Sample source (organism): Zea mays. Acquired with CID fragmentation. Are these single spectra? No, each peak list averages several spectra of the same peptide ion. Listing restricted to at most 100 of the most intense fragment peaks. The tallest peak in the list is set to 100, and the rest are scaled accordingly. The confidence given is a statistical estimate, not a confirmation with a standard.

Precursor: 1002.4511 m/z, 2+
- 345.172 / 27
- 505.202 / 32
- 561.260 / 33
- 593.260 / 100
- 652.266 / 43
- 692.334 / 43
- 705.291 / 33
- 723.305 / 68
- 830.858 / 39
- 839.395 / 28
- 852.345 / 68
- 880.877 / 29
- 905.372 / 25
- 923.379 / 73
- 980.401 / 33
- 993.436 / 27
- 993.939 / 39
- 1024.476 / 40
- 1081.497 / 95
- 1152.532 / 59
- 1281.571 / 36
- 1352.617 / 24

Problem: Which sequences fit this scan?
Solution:
#1 SGVTC[Carbamidomethyl]FAEAGGQFVSEMAR (secure, 99%)

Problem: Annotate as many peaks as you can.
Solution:
345.172  b4
505.202  b5
593.260  y5
652.266  b6
692.334  y6
705.291  b7-H2O
723.305  b7
839.395  y7
852.345  b8
880.877  y16 2+
905.372  b9-H2O
923.379  b9
980.401  b10
993.436  parent-H2O 2+
993.939  parent-H2O 2+ 13C
1024.476  y9
1081.497  y10
1152.532  y11
1281.571  y12
1352.617  y13